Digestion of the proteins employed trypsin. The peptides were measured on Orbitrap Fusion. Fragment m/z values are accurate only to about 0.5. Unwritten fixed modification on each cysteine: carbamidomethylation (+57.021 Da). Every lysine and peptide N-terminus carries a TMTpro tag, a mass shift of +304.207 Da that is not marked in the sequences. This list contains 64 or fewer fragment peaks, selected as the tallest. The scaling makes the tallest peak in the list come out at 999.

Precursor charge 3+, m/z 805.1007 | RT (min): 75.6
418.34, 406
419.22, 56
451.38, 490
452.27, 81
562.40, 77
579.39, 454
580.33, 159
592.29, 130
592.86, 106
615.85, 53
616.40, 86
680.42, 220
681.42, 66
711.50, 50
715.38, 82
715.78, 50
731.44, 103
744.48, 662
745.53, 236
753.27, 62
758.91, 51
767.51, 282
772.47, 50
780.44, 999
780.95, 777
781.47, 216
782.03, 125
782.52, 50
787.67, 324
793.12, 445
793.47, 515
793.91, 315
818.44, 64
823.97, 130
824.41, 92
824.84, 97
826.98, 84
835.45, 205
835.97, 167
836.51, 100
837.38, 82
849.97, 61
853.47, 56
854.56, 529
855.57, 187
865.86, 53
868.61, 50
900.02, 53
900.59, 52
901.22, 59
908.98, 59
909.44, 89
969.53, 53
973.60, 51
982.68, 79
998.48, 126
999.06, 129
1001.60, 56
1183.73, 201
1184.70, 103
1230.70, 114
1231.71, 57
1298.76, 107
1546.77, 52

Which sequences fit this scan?
#1 LPTQPQDVDNFSSTQK (prob. 0.99)

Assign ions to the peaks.
418.34 [b1], 419.22 [b1 isotope], 451.38 [y1], 452.27 [y1 isotope], 562.40 [y2-NH3], 579.39 [y2], 580.33 [y2 isotope], 592.29 [b8^2+], 615.85 [y8^2+], 616.40 [b3], 680.42 [y3], 681.42 [y3 isotope], 744.48 [b4], 745.53 [b4 isotope], 767.51 [y4], 780.44 [b11^2+], 823.97 [b12^2+], 835.45 [y12^2+], 854.56 [y5], 855.57 [y5 isotope], 908.98 [b14-H2O^2+], 969.53 [b6], 998.48 [y15^2+], 1001.60 [y6], 1183.73 [b8], 1184.70 [b8 isotope], 1230.70 [y8], 1231.71 [y8 isotope], 1298.76 [b9]